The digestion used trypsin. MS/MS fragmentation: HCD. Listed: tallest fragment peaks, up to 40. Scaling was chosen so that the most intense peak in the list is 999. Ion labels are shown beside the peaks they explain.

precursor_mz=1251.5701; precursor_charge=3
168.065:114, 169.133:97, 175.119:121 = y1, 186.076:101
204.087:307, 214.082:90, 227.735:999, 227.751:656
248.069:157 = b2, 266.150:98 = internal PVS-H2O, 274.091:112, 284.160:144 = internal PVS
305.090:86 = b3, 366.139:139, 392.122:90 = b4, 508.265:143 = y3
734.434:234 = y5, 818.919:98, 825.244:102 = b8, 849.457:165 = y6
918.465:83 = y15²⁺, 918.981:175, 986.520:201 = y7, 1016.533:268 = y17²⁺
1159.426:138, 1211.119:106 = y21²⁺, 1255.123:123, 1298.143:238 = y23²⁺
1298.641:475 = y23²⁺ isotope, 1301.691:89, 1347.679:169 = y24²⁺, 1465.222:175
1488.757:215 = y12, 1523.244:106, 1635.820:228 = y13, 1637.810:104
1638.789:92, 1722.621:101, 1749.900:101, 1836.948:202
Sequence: SC[+57.0215]GSSC[+57.0215]ADSFVSSSSSQPVSIFSTSQVHDLIFWR (highly likely, 90%)
Molecular formula: C161H242N44O56S2; Cleavages seen: 16 of 33; Order not shown by the fragments: S1-C2, S5-D8, S9-F10, S14-Q17, P18-V19, S20-I21, S23-V27, F32-W33